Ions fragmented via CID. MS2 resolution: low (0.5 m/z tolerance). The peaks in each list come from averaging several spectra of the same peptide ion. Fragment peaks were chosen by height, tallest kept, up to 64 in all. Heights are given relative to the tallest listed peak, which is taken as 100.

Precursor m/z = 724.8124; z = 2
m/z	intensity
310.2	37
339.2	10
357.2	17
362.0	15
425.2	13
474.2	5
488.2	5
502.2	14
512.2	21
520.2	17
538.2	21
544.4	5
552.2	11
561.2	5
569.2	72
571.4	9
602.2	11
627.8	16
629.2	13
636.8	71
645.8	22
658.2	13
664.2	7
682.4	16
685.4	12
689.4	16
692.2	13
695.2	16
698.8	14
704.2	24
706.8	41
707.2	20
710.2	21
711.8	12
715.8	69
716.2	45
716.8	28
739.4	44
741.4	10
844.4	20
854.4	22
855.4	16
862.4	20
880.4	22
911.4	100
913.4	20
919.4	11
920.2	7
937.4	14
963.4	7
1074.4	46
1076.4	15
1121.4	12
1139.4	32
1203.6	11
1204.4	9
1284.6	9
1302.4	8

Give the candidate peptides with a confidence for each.
ASSEYGDGLGSDYK, near certain, 99%

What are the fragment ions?
310.2 -> y2, 357.2 -> b4-H2O, 425.2 -> y3, 512.2 -> y4, 520.2 -> b5-H2O, 538.2 -> b5, 552.2 -> y5-NH3, 569.2 -> y5, 602.2 -> y11++, 636.8 -> y12-H2O++, 645.8 -> y12++, 664.2 -> y6-H2O, 682.4 -> y6, 689.4 -> y13++, 692.2 -> b7-H2O, 710.2 -> b7, 715.8 -> prec-H2O++, 739.4 -> y7, 854.4 -> y8, 862.4 -> b9-H2O, 880.4 -> b9, 911.4 -> y9, 919.4 -> b10-H2O, 937.4 -> b10, 1074.4 -> y10, 1121.4 -> b12-H2O, 1139.4 -> b12, 1203.6 -> y11, 1204.4 -> y11 M+1, 1302.4 -> b13

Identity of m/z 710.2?
The m/z 710.2 peak is b7, meaning the first 7 residues (ASSEYGD), charge 1+.

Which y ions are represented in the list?
y2, y3, y4, y5, y6, y7, y8, y9, y10, y11, y12 and y13.

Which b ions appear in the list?
b5, b7, b9, b10, b12 and b13.